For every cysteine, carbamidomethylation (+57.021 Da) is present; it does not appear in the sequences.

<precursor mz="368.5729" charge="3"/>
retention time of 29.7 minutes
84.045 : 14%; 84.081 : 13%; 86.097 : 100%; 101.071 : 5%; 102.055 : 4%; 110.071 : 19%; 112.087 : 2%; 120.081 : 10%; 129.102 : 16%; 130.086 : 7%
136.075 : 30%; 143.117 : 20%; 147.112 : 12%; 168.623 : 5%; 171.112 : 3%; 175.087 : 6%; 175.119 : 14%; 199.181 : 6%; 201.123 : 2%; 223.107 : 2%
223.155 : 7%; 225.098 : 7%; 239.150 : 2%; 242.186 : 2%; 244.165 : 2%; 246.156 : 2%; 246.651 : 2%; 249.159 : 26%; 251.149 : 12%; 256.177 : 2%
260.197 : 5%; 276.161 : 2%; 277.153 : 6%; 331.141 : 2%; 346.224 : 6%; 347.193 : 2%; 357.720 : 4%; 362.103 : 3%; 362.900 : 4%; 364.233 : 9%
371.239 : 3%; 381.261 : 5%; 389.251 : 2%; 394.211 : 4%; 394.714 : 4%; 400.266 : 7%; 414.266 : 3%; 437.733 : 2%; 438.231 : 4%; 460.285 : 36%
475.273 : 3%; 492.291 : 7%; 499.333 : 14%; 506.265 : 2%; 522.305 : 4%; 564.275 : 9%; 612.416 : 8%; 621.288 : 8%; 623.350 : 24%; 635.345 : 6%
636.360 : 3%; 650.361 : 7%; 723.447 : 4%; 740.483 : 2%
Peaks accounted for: y1 +K = 147.112, y2 +P = 244.165, y3 +R = 400.266, y4 +V = 499.333, y5 +L = 612.416, b2 +HL = 251.149, b3 +I = 364.233, b4 +Q = 492.291, b4 2+ = 246.651, y1-H2O = 129.102, y1-NH3 = 130.086, y6-NH3 = 723.447, b3-H2O = 346.224, a2 = 223.155, precursor-NH3 3+ = 362.900, imm. Q-NH3 = 84.045, imm. K-NH3 = 84.081, imm. L/I = 86.097, imm. Q = 101.071, imm. H = 110.071, imm. R-NH3 = 112.087
Call: HLIQLVRPK 99%
Modified residues: none
Molecular formula: C51H90N16O11
Precursor mass error: -0.6 ppm
Explained intensity: 47%
Cleavages seen: 7 of 8
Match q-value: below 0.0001
Taxon: Nasonia vitripennis

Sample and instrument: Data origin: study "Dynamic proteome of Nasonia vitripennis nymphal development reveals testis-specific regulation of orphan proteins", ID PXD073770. The biological material was derived from Nasonia vitripennis. Digested with trypsin. MS instrument: Q Exactive HF.